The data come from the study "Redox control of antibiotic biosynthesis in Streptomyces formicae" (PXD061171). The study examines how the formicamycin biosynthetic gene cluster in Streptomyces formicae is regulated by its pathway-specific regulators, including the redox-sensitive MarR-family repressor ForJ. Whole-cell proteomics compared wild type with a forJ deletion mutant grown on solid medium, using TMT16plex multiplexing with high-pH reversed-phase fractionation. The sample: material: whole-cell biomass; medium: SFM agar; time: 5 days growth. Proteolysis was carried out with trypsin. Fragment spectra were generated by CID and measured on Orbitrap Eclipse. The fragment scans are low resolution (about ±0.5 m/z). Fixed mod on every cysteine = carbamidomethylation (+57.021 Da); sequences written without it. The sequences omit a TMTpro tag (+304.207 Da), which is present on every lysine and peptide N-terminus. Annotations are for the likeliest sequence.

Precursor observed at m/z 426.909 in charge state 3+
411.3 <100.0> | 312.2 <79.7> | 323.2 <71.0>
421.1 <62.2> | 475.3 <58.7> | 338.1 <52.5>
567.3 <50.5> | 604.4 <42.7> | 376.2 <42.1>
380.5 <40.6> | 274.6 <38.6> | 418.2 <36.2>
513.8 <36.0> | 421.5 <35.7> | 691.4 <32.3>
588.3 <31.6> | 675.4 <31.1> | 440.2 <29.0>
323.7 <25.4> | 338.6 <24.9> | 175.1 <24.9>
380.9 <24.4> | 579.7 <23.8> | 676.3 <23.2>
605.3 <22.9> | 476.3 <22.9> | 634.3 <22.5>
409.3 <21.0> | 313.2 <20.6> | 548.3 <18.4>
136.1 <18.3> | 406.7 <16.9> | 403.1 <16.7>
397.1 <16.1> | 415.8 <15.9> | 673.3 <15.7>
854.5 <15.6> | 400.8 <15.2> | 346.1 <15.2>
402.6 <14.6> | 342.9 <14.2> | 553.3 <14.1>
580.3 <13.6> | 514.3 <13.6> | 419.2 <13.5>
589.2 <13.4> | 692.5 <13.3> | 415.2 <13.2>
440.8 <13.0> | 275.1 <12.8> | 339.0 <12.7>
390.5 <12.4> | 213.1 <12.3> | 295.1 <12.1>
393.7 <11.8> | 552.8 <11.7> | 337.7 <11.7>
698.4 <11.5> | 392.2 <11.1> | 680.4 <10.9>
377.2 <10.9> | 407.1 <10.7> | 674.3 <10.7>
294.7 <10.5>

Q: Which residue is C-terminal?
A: Arginine (R)

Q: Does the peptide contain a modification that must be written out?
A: None to report.

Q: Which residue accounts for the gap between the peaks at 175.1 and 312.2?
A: Gap 137.1: histidine (H), residue mass 137.1.

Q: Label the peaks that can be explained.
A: {"y1": 175.1, "y2": 312.2, "y3^2+": 213.1, "y4": 588.3, "y4^2+": 294.7, "y5": 675.4, "y5^2+": 338.1, "y6^2+": 403.1, "b1": 376.2, "b2": 475.3, "b3": 604.4, "b4": 691.4, "b4^2+": 346.1, "b5": 854.5, "b7^2+": 553.3, "precursor-H2O^3+": 421.1, "Imm-Y": 136.1, "b1 M+1": 377.2, "b2 M+1": 476.3, "y4 M+1": 589.2, "b4 M+1": 692.5}

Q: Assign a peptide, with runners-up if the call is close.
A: AVESYLHR
Assignment confidence: high, 99%
Also possible: nothing close

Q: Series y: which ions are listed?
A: y1, y2, y3, y4, y5 and y6.

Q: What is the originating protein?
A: Aminoglycoside phosphotransferase domain-containing protein (KY5_3774c, A0A291QAY2), residues 567 to 574.

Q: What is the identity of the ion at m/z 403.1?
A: m/z 403.1 is due to y6^2+, that is, the last 6 residues (ESYLHR), charge 2+.

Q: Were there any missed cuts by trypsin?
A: None were missed.